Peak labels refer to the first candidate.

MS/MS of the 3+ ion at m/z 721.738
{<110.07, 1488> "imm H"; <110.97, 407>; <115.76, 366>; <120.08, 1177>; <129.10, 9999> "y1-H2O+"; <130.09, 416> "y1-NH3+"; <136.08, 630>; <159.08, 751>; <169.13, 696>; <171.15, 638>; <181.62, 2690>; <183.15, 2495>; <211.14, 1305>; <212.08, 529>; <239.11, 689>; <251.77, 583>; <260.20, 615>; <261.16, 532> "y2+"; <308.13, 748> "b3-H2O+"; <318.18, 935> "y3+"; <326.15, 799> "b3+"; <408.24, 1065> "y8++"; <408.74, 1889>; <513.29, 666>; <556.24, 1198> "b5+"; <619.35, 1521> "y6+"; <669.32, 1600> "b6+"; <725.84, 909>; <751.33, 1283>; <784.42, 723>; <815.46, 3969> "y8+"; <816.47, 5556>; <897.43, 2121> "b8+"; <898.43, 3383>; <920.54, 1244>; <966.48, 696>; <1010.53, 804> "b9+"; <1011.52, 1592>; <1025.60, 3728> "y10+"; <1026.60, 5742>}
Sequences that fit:
#1 TSHTELLDLKPLPVTSLGNK [0.99]
Chemical formula: C96H163N25O31
Calculated mass: 2162.1947 Da
Matched intensity: 45%
Bond coverage: 10 of 19
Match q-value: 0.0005
Neutral mass: 2162.192 Da
Order taken from the database: T1-H3, T4-E5, L7-D8, P11-L12, P13-V14, T15-L17, N19-K20

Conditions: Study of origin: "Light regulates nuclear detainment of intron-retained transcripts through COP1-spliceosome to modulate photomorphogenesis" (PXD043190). organism=Arabidopsis thaliana. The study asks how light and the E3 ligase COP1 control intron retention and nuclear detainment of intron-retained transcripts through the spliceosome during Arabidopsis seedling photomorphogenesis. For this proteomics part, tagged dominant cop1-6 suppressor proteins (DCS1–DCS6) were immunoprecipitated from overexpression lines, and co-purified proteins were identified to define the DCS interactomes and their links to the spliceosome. Experimental condition: genotype: DCS3 overexpression (HA tag); treatment: immunoprecipitation bait DCS3 (HA tag). The protease here was trypsin. MS instrument: Orbitrap Fusion | fragmentation: HCD.